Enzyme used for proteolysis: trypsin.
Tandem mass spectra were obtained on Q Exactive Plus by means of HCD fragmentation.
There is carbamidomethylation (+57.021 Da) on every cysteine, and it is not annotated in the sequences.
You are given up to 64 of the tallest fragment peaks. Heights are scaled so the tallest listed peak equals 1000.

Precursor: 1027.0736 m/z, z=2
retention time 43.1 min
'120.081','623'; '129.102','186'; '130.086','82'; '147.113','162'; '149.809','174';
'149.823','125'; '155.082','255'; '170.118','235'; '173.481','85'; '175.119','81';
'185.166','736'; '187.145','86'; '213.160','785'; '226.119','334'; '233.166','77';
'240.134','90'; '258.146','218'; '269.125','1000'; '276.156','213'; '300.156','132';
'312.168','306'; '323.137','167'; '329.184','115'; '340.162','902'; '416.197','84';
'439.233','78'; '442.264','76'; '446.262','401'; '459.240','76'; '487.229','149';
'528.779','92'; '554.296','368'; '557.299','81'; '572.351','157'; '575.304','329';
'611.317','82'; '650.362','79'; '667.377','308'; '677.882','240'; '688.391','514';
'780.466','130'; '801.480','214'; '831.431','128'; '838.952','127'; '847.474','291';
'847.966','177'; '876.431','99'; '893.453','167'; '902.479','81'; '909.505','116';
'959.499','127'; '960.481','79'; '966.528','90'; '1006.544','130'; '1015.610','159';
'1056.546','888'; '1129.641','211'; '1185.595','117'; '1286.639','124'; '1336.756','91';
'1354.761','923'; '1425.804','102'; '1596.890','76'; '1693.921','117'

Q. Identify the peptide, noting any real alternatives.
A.
  VLFPGNAPQNK[hydroxyisobutyryl]ILEGLEK, probability 0.90

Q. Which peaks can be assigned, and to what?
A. 269.125: internal PGN, 1354.761: y11+, 340.162: internal PQN, 213.160: b2+, 185.166: a2+, 120.081: imm. F, 688.391: y6+, 446.262: y4+, 554.296: internal PQNK[hydroxyisobutyryl], 226.119: internal PQ, 575.304: y5+, 667.377: internal PQNK[hydroxyisobutyryl]I, 847.474: y15++, 155.082: internal PG, 677.882: y11++, 258.146: y2-H2O+, 801.480: y7+, 276.156: y2+, 1129.641: y9+, 129.102: y1-H2O+, 147.113: y1+, 1015.610: y8+, 300.156: internal LEG, 780.466: internal PQNK[hydroxyisobutyryl]IL, 838.952: y15-NH3++, 1693.921: y15+, 329.184: internal NK[hydroxyisobutyryl], 1425.804: y12+, 1336.756: y11-H2O+, 416.197: internal FPGN, 130.086: y1-NH3+, 611.317: b6-NH3+, 557.299: y5-H2O+, 442.264: internal NK[hydroxyisobutyryl]I